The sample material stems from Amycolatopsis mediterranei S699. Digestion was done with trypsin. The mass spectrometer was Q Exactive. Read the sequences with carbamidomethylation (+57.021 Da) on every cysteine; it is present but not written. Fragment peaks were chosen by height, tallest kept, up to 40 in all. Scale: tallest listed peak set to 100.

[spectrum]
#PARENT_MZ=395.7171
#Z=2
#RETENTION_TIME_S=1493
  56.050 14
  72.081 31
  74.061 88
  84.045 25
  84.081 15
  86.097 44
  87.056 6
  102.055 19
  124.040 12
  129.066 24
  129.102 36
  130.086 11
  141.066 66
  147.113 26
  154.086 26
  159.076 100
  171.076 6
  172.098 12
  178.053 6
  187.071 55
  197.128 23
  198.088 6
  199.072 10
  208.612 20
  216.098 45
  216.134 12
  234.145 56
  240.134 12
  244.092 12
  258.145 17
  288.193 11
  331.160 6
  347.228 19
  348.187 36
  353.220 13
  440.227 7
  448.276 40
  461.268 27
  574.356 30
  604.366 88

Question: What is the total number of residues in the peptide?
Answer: 8 amino acid residues.

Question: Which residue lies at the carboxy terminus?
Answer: Lysine, symbol K.

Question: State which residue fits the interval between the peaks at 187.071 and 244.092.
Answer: Peak-to-peak difference 57.021; matches glycine (G), residue mass 57.021.

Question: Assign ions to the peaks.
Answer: 147.113 y1 | 234.145 y2 | 347.228 y3 | 448.276 y4 | 604.366 y6 | 187.071 b2 | 244.092 b3 | 129.102 y1-H2O | 130.086 y1-NH3 | 216.134 y2-H2O | 159.076 a2 | 216.098 a3 | 240.134 internal-GVT-H2O | 258.145 internal-GVT | 72.081 imm. V | 74.061 imm. T | 84.045 imm. E-H2O | 84.081 imm. K-NH3 | 86.097 imm. L/I | 102.055 imm. E

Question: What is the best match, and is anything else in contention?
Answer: GEGVTLSK
Probability: 90%

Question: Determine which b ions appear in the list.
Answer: b2 and b3.

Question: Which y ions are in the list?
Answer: y1, y2, y3, y4 and y6.

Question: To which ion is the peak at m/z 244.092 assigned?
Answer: At m/z 244.092: b3, corresponding to the first 3 residues (GEG), charge 1+.

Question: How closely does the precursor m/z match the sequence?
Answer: The error is -4.5 ppm, given a calculated m/z of 395.7189.